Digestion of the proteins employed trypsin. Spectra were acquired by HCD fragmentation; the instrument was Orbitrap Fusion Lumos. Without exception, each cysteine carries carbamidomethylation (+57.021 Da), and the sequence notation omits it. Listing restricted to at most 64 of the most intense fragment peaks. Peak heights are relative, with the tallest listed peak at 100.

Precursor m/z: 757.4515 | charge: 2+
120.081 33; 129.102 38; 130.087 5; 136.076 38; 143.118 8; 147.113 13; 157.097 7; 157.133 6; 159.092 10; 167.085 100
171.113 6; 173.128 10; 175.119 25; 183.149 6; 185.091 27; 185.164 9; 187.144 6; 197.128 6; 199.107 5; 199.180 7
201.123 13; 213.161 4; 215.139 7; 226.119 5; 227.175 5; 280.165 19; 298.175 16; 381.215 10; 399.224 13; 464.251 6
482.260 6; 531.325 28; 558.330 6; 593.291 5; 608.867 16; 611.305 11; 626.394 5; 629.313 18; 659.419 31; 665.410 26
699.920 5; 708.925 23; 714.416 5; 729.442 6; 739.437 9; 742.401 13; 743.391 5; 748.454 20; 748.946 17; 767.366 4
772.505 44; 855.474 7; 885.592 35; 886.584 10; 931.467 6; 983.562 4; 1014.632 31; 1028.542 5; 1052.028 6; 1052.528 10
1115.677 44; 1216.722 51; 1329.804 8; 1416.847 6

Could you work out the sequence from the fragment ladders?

The precursor at m/z 757.4515, charge 2+, has a neutral mass of 1512.888 Da.

y series, C-terminal end first, starting from the mass of water plus a proton (19.018):
y1 175.119: +156.101 = R
y? 531.325: +356.206 = an unread stretch
y? 659.419: +128.094 = K
y? 772.505: +113.086 = L/I
y? 885.592: +113.087 = L/I
y? 1014.632: +129.040 = E
y? 1115.677: +101.045 = T
y? 1216.722: +101.045 = T
y? 1329.804: +113.082 = L/I
y? 1416.847: +87.043 = S
Last y ion to MH+: 97.05 = P

Starting from a proton (1.007), the b series reads from the N-terminus:
b2 185.091: +184.084 = possibly P + S (order not shown)
b3 298.175: +113.084 = L/I
b4 399.224: +101.049 = T
b6 629.313: +230.089 = possibly E + T, or M + V (order not shown)
b7 742.401: +113.088 = L/I
b8 855.474: +113.073 = L/I
b9 983.562: +128.088 = K

Combined: PSLTTELLK<356.206>R. These steps give only the mass of each gap. Leu and Ile weigh the same, so both are written L.

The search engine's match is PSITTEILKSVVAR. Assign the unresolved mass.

356.206 Da is SVVA, whose residues add up to 356.206.
The whole peptide comes to 1512.888 Da, against 1512.888 measured.

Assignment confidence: 0.99
Ions assigned:
m/z 143.118: int. VA-CO
m/z 157.097: a2
m/z 171.113: int. VA
m/z 173.128: int. SI-CO
m/z 175.119: y1
m/z 185.091: b2
m/z 187.144: int. IT-CO
m/z 197.128: int. IT-H2O
m/z 199.180: int. IL-CO
m/z 201.123: int. SI
m/z 215.139: int. IT
m/z 227.175: int. IL
m/z 280.165: b3-H2O
m/z 298.175: b3
m/z 381.215: b4-H2O
m/z 399.224: b4
m/z 482.260: b5-H2O
m/z 531.325: y5
m/z 608.867: y11²⁺
m/z 611.305: b6-H2O
m/z 629.313: b6
m/z 659.419: y6
m/z 665.410: y12²⁺
m/z 699.920: y13-H2O²⁺
m/z 708.925: y13²⁺
m/z 742.401: b7
m/z 748.454: p-H2O²⁺
m/z 748.946: p-NH3²⁺
m/z 772.505: y7
m/z 855.474: b8
m/z 885.592: y8
m/z 983.562: b9
m/z 1014.632: y9
m/z 1115.677: y10
m/z 1216.722: y11
m/z 1329.804: y12
m/z 1416.847: y13